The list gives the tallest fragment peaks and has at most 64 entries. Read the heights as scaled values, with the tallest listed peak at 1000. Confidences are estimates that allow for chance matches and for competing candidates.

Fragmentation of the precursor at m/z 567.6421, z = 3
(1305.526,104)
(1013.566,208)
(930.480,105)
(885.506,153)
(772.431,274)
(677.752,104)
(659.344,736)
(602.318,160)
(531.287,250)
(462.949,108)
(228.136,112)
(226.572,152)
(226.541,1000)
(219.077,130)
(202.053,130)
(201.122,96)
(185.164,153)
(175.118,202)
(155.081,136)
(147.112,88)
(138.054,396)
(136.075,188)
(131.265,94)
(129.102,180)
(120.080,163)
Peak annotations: y1 at 175.118, y5 at 531.287, y6 at 602.318, y7 at 659.344, y8 at 772.431, y9 at 885.506, y10 at 1013.566, b2 at 219.077, b2-CH4SO at 155.081
Sequence: AM[+15.9949]GGNKIQLLGAGTTPR [99%]
Modified residues: oxidation on M2
Formula: C71H125N23O23S
Precursor error: +0.3 ppm
Share of listed intensity explained: 41%
Backbone bonds with an ion: 8 of 16
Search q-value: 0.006
Measured neutral mass: 1699.904 Da
Order taken from the database: A1-M2, G3-I7, G13-P16

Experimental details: Sample conditions: material: tomb wall material. The protein sample was treated with trypsin for digestion. Run on Orbitrap Exploris 480, fragmented with HCD.